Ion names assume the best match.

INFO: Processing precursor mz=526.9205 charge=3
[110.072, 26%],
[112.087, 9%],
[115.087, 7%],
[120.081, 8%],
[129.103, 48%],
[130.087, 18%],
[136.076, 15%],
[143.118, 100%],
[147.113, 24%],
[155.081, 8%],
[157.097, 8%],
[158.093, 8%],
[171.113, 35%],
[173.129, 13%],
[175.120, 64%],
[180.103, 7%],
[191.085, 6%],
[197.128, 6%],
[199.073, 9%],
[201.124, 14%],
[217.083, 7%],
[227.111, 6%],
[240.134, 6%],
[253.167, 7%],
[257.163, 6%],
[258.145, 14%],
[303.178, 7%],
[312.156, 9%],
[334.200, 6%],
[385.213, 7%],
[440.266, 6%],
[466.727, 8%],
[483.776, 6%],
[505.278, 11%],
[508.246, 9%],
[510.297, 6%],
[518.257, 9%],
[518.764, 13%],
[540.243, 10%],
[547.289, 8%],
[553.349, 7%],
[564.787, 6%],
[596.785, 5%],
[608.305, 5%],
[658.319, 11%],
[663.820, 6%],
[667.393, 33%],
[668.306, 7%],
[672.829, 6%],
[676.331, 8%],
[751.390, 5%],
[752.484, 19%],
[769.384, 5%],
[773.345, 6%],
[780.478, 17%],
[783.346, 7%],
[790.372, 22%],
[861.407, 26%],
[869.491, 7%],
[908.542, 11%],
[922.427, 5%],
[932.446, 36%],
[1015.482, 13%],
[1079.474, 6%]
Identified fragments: 112.087 is imm R-NH3 | 143.118 is a2 | 158.093 is y1-NH3 | 171.113 is b2 | 173.129 is int. SL-CO | 175.120 is y1 | 199.073 is int. ES-H2O | 201.124 is int. SL | 217.083 is int. ES | 240.134 is int. EK-H2O | 258.145 is int. EK | 466.727 is y8^2+ | 508.246 is y9-CH4SO^2+ | 540.243 is y9^2+ | 547.289 is y4 | 564.787 is y10-CH4SO^2+ | 596.785 is y10^2+ | 658.319 is y5-H2O | 676.331 is y5 | 773.345 is y6-NH3 | 790.372 is y6 | 861.407 is y7 | 932.446 is y8 | 1015.482 is y9-CH4SO | 1079.474 is y9
Leading candidate: AVESLM(+15.99)AANEEKDR
Est. probability: 99%
Lower-ranked matches: none close
Modified residues: oxidation on M6
Elemental formula: C63H107N19O26S
Calculated mass: 1577.7355 Da
Precursor mass error: +2.6 ppm
Intensity explained: 52%
Bonds covered: 9 of 13
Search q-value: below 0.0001
Protein: Liprin-beta-1 (PPFIBP1, Q86W92)
Measured neutral mass: 1577.740 Da

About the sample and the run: Species sampled: Homo sapiens. Peptides were produced with trypsin as the protease. The mass spectrometer was Q Exactive HF.